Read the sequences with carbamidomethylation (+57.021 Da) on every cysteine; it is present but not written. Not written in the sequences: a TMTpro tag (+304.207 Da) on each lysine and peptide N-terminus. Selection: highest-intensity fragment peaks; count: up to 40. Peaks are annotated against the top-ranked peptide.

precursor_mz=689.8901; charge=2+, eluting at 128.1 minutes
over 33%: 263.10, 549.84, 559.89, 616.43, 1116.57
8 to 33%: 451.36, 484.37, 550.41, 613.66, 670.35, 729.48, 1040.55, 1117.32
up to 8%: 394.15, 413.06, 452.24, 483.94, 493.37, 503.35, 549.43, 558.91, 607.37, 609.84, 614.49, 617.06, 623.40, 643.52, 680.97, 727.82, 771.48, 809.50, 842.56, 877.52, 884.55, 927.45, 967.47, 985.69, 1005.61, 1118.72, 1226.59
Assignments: y2 = 263.10, y3 = 394.15, b3 = 643.52, b4 = 771.48, b5 = 884.55, b6 = 985.69, b7 = 1116.57, b6-H2O = 967.47, prec-H2O++ = 680.97
Best hit: QPIQITMPF, 99%
PTMs: only the fixed ones
Chemical formula: C58[13C]7H104N12[15N]2O16S
Explained intensity: 35%
Bonds covered: 5 of 8
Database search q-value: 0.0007
Peptide ends: one end was not made by the enzyme

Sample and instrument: Source organism: Mus musculus. Digestion enzyme: trypsin. Run on Orbitrap Eclipse, fragmented with CID. Fragment masses are of low resolution, good to about 0.5 m/z.